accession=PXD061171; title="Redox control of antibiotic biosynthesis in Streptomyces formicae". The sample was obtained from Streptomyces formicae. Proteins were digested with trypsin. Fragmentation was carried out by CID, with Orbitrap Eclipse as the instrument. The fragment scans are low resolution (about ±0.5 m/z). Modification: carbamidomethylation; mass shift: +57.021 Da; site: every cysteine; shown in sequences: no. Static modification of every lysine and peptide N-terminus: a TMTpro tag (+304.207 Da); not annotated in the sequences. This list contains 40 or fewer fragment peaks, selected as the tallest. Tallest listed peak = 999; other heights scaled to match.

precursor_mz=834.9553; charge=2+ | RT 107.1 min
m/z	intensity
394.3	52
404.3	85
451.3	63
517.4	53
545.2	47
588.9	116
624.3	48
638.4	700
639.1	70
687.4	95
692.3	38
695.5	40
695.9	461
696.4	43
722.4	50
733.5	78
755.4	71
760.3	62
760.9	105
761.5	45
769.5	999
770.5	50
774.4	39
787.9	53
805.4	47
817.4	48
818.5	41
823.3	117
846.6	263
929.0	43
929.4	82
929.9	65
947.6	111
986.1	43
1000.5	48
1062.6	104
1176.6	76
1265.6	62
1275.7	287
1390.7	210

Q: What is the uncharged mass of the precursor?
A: 1667.896 Da, which is the difference m/z − 1.00728 multiplied by 2.

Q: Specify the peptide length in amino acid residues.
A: Peptide length = 12 residues.

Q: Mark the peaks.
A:
394.3 y3
404.3 b1
517.4 b2
722.4 y6
733.5 b4
805.4 y7-H2O
823.3 y7
846.6 b5
929.4 b6-H2O
947.6 b6
1062.6 b7
1176.6 b8
1265.6 y11
1275.7 b9
1390.7 b10

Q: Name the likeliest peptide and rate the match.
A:
  VLSEITDNVDFL [near certain, 99%]

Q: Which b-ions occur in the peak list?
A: b1, b2, b4, b5, b6, b7, b8, b9 and b10.

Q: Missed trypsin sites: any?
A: Zero missed sites.

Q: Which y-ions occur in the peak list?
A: y3, y6, y7 and y11.